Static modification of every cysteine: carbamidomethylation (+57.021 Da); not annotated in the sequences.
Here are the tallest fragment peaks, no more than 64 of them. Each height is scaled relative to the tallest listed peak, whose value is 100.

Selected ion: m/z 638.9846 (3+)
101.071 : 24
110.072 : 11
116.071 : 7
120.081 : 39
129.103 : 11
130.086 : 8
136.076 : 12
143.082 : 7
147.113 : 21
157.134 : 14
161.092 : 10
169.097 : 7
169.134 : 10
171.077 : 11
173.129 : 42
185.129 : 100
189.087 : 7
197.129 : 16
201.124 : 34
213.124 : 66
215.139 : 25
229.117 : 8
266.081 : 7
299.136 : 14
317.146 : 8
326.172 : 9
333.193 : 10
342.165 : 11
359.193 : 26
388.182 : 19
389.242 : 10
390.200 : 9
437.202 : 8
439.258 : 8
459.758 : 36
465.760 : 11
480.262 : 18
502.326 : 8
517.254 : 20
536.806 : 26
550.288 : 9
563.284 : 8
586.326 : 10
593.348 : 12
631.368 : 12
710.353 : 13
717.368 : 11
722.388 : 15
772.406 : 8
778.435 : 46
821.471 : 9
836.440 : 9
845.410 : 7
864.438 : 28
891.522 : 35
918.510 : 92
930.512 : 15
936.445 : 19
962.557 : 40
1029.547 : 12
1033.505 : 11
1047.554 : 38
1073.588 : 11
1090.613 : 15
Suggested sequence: EIANLHGFPPEFGFPDK [90%]
Modifications: none
Elemental formula: C91H127N21O25
Monoisotopic mass: 1913.9312 Da
Mass error: +0.4 ppm
Precursor neutral mass: 1913.932 Da
Annotated peaks: 120.081 (imm. F) | 864.438 (b8-H2O) | 359.193 (y3) | 215.139 (a2) | 147.113 (y1) | 517.254 (y9^2) | 936.445 (y8) | 710.353 (y6) | 1033.505 (y9) | 110.072 (imm. H) | 342.165 (y3-NH3) | 129.103 (y1-H2O) | 717.368 (b7-H2O) | 130.086 (y1-NH3) | 563.284 (y5)
Apparently also in the isolation window: STQAIFEILEK, charge 2, m/z 639.85; its peaks: 189.087 (b2) | 317.146 (b3) | 388.182 (b4) | 389.242 (y3) | 502.326 (y4) | 631.368 (y5) | 778.435 (y6) | 891.522 (y7) | 962.557 (y8) | 1090.613 (y9)

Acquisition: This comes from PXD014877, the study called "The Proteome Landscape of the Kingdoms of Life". Conditions of this sample: organism: Gallus gallus; fraction: high-pH fraction 7. Enzyme used for proteolysis: trypsin. The mass spectrometer used was Q Exactive, with HCD as the fragmentation method.